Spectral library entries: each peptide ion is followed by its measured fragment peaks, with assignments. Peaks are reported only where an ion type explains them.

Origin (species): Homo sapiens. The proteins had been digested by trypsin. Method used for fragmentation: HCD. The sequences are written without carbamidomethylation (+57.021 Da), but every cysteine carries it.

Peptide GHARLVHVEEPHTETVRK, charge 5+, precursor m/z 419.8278
102.05	286	imm. E
110.07	999	imm. H
129.10	290	y1-H2O
130.09	114	y1-NH3
147.11	420	y1
167.09	165	a2
195.09	331	b2
235.12	132	internal PH
303.21	105	y2
386.22	429	b7 2+
435.75	149	b8 2+
484.28	198	y8 2+
500.28	194	b9 2+
503.33	301	y4
564.79	235	b10 2+
613.32	266	b11 2+
632.38	173	y5
634.38	249	b6
733.43	229	y6
Confidence: 0.99

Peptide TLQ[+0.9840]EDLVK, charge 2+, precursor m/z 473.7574
129.10	71	y1-H2O
130.09	24	y1-NH3
147.11	69	y1
187.14	999	a2
197.13	21	b2-H2O
215.14	178	b2
243.13	23	internal LQ[+0.9840]
246.18	74	y2
356.11	61	internal Q[+0.9840]ED-H2O
358.16	38	internal EDL
359.27	48	y3
374.12	66	internal Q[+0.9840]ED
423.24	29	y7 2+
457.23	19	internal EDLV
487.20	90	internal LQ[+0.9840]ED
603.33	130	y5
714.37	101	y6-H2O
732.38	704	y6
845.46	93	y7
Confidence: 0.99